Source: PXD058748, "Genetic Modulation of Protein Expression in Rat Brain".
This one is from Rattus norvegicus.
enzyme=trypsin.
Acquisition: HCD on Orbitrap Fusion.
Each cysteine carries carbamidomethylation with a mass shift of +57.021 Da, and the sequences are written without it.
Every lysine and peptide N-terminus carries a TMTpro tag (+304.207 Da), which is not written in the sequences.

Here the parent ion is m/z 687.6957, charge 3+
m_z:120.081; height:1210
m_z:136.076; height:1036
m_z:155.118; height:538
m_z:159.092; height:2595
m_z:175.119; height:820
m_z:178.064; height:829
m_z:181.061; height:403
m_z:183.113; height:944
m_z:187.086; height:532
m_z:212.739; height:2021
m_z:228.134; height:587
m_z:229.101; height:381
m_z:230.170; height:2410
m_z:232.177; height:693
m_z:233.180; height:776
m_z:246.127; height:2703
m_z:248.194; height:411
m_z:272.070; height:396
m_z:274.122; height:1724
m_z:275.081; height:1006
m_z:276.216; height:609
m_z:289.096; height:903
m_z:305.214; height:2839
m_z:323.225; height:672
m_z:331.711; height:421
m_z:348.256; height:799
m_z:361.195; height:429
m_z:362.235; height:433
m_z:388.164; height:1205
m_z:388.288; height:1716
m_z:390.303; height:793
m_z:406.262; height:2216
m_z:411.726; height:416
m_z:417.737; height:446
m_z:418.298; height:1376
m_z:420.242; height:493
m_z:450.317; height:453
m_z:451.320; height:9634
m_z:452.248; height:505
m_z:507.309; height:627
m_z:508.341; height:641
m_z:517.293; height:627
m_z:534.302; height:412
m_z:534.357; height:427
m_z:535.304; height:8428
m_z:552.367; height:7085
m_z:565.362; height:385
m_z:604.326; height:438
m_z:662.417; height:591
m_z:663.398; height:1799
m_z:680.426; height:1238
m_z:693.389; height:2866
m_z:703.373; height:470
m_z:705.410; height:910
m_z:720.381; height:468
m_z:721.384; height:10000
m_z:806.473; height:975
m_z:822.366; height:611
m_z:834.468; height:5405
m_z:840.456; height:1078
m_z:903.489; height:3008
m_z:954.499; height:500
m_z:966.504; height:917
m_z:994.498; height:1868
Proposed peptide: TEWLCLNCQTK [99%]
Chemical formula: C77[13C]14H147N19[15N]4O26S2 | Precursor error: -1.3 ppm | Cleavages seen: 10 of 10 | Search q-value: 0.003 | Source protein: Protein bassoon (Bsn, O88778) | Protein positions: 505-515 | Order not fixed by the main ion series: none
Fragment ions: {"721.384": "b3", "451.320": "y1", "535.304": "b2", "552.367": "y2", "834.468": "b4", "693.389": "a3", "305.214": "tag ion", "246.127": "internal LC-CO", "159.092": "Imm-W", "406.262": "b1", "994.498": "b5", "663.398": "y3-NH3", "274.122": "internal LC", "680.426": "y3", "388.164": "internal CLN", "840.456": "y4", "275.081": "internal NC", "806.473": "a4", "966.504": "a5", "289.096": "internal CQ", "507.309": "a2", "517.293": "b2-H2O", "662.417": "y3-H2O", "228.134": "internal LN", "954.499": "y5", "703.373": "b3-H2O", "534.357": "y2-H2O", "331.711": "y3-H2O^2", "411.726": "y4-H2O^2"}